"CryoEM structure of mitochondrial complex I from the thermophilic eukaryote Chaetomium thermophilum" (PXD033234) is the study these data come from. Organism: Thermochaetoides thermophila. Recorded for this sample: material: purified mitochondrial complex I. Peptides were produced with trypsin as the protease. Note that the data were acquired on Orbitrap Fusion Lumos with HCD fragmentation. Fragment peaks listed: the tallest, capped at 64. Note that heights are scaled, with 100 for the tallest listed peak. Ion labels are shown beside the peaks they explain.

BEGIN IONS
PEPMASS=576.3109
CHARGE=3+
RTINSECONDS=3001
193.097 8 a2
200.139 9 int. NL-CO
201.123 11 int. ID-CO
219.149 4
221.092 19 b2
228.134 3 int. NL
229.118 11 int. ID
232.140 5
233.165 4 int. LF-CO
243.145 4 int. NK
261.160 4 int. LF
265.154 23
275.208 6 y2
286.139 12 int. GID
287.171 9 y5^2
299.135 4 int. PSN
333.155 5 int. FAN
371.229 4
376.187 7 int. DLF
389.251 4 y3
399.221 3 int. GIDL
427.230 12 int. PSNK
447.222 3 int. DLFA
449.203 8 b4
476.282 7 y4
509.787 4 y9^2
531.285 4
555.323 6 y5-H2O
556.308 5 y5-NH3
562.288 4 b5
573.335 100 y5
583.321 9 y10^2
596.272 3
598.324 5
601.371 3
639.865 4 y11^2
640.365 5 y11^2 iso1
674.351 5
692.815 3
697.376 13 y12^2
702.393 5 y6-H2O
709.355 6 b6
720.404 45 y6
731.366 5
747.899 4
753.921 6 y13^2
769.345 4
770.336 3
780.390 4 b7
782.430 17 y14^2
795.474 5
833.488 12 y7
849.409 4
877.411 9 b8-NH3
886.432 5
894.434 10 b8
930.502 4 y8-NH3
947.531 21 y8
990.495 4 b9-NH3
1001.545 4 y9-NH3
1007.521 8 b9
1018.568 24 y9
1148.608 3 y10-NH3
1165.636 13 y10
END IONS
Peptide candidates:
* YGIDLFANLFPSNKK 0.99
Calculated monoisotopic mass: 1725.9090 Da
Intensity explained: 85%
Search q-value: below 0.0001